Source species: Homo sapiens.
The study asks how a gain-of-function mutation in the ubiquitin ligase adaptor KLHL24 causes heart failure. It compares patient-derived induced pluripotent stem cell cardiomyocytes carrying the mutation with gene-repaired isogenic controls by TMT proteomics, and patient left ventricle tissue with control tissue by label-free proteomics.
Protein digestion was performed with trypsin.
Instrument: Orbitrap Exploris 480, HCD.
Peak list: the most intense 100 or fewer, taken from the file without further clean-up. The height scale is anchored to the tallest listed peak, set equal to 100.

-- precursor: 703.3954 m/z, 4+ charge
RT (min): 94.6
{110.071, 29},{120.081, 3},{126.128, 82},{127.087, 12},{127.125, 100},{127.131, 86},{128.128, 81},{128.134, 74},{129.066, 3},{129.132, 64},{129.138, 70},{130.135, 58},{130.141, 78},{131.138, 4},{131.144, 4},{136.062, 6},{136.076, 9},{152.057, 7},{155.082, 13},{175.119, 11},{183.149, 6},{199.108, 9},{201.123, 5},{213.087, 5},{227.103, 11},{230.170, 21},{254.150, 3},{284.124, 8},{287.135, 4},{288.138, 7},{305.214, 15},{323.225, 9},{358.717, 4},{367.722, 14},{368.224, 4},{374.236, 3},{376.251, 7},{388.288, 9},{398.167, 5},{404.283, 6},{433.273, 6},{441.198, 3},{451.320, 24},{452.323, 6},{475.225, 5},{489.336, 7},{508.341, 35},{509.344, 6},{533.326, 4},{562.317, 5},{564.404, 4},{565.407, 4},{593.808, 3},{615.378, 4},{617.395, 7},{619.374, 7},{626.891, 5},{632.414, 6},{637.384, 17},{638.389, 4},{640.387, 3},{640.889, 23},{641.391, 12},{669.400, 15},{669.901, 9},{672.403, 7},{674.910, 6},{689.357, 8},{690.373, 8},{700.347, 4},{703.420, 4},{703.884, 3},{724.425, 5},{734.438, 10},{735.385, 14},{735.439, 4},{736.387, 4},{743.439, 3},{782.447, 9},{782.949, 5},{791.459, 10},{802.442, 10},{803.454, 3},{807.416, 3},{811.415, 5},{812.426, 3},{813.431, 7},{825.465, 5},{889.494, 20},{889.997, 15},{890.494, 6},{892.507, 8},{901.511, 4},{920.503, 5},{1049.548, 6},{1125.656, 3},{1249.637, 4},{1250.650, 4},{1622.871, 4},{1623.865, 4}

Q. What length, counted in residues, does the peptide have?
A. 18 residues long.

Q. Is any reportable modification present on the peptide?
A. Yes, record a TMTpro tag on the N-terminus, a TMTpro tag on K6 and a TMTpro tag on K18.

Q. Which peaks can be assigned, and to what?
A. y1 at 451.320 | y2 at 508.341 | y3 at 637.384 | y4 at 734.438 | y4(2+) at 367.722 | y5 at 791.459 | y6 at 920.503 | b1 at 404.283 | b2 at 533.326 | b4 at 735.385 | b6(2+) at 640.889 | b7(2+) at 669.400 | b9(2+) at 782.447 | b11(2+) at 889.494 | y3-H2O at 619.374 | y4-H2O(2+) at 358.717 | internal-GPE at 284.124 | internal-PEVD at 441.198 | cleaved tag at 305.214 | tag reporter at 126.128 | tag reporter at 127.125 | tag reporter at 127.131 | tag reporter at 128.128 | tag reporter at 128.134 | tag reporter at 129.132 | tag reporter at 129.138 | tag reporter at 130.135 | tag reporter at 130.141 | tag reporter at 131.138 | tag reporter at 131.144 | y4(2+) iso1 at 368.224 | y1 iso1 at 452.323 | y2 iso1 at 509.344 | y3 iso1 at 638.389 | b6(2+) iso1 at 641.391 | b7(2+) iso1 at 669.901 | y4 iso1 at 735.439 | b4 iso1 at 736.387 | b9(2+) iso1 at 782.949 | b11(2+) iso1 at 889.997 | b11(2+) iso2 at 890.494

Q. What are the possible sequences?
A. [+304.2071]-VESDLK[+304.2071]GPEVDIEGPEGK[+304.2071] [firm, 99%]

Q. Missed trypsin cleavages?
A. 1 skipped, after K6.

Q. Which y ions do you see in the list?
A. y1, y2, y3, y4, y5 and y6.

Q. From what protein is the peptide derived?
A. Neuroblast differentiation-associated protein AHNAK (AHNAK, Q09666), residues 4484 to 4501.

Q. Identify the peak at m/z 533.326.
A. What appears at m/z 533.326 is b2, namely the first 2 residues (VE), charge 1+.